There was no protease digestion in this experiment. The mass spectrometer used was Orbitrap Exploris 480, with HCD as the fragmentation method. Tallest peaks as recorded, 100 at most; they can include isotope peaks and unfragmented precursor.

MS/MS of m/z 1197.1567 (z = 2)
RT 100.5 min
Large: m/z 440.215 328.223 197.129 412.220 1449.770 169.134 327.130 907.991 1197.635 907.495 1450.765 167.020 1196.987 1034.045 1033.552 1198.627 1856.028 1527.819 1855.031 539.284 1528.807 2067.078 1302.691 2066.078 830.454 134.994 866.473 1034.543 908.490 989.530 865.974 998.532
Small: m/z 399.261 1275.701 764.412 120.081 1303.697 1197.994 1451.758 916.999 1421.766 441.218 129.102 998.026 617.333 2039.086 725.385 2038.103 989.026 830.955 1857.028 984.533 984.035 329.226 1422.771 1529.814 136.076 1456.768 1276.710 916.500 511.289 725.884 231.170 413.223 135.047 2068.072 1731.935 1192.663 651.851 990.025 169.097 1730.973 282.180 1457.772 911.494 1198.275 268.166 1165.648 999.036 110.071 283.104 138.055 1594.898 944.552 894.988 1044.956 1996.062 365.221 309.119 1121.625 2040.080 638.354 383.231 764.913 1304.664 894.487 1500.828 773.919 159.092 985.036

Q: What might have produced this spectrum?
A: (pyro)-QTNLVPYPRIHFPLATYAPVI (prob. 0.99)

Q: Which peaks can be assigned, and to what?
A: 440.215 [b4] | 328.223 [y3] | 197.129 [int(VP)] | 412.220 [a4] | 1449.770 [b12] | 169.134 [int(VP-CO)] | 327.130 [b3] | 907.991 [b16-H2O++ iso1] | 907.495 [b16-H2O++] | 1450.765 [b12 iso1] | 1034.045 [b18++ iso1] | 1033.552 [b18++] | 1856.028 [y16 iso1] | 1855.031 [y16] | 539.284 [b5] | 2067.078 [b18 iso1] | 1302.691 [b11] | 2066.078 [b18] | 830.454 [b14++] | 866.473 [b15++ iso1] | 1034.543 [b18++ iso2] | 908.490 [b16-H2O++ iso2] | 989.530 [b17-NH3++] | 865.974 [b15++] | 998.532 [b17++ iso1] | 399.261 [y4] | 120.081 [F immonium] | 1303.697 [b11 iso1] | 1451.758 [b12 iso2] | 916.999 [b16++ iso1] | 1421.766 [a12] | 441.218 [b4 iso1] | 998.026 [b17++] | 617.333 [int(PLATYA)] | 725.385 [b12++] | 2038.103 [a18] | 989.026 [b17-H2O++] | 830.955 [b14++ iso1] | 1857.028 [y16 iso2] | 329.226 [y3 iso1] | 1422.771 [a12 iso1] | 136.076 [Y immonium] | 916.500 [b16++] | 511.289 [a5] | 725.884 [b12++ iso1] | 231.170 [y2] | 413.223 [a4 iso1] | 2068.072 [b18 iso2] | 651.851 [b11++] | 990.025 [b17-NH3++ iso1] | 169.097 [int(AP)] | 282.180 [int(PLA)] | 268.166 [int(APV)] | 1165.648 [b10] | 999.036 [b17++ iso2] | 110.071 [H immonium] | 1594.898 [y14] | 944.552 [y9] | 309.119 [b3-H2O] | 383.231 [int(PLAT)] | 773.919 [b13++]

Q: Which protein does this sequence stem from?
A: Tubulin alpha-1A chain (TUBA1A, Q71U36, Homo sapiens), residues 256 to 276 (shared; other genes: 5).

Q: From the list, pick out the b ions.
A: b3, b4, b5, b10, b11, b12, b13, b14, b15, b16, b17 and b18.

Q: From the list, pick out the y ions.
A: y2, y3, y4, y9, y14 and y16.

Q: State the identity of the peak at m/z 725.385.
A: m/z 725.385 = b12++; the first 12 residues (QTNLVPYPRIHF), charge 2+.